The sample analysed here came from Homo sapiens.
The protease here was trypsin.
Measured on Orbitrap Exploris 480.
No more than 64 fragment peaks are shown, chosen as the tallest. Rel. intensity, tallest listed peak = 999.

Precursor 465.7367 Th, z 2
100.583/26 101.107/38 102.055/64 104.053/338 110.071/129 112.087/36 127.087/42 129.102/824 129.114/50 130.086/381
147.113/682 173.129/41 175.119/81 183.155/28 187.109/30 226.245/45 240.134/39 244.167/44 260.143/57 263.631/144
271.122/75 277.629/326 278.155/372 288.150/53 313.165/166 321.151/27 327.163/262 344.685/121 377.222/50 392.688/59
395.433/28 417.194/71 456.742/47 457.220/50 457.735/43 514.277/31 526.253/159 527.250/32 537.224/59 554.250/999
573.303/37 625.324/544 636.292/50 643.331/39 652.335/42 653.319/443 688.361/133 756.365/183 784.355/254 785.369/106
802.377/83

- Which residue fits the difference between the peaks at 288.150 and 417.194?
  Delta = 129.044; match: glutamate (E) (residue mass 129.043).

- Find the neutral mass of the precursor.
  Applying (m/z − 1.00728) × 2 yields 929.459 Da.

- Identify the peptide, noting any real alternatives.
  MREHVMK
Estimated probability: 0.99

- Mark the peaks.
  y1 = 147.113, y2 = 278.155, y3 = 377.222, y4 = 514.277, y5 = 643.331, b2 = 288.150, b3 = 417.194, b4 = 554.250, b4²⁺ = 277.629, b5 = 653.319, b5²⁺ = 327.163, b6 = 784.355, b6²⁺ = 392.688, y1-H2O = 129.102, y1-NH3 = 130.086, y2-H2O = 260.143, y5-H2O²⁺ = 313.165, b2-NH3 = 271.122, b4-NH3 = 537.224, b5-NH3 = 636.292, a4 = 526.253, a5 = 625.324, a6 = 756.365, precursor-NH3²⁺ = 457.220, immonium K = 101.107, immonium E = 102.055, immonium M = 104.053, immonium H = 110.071, immonium R-NH3 = 112.087, immonium R = 129.114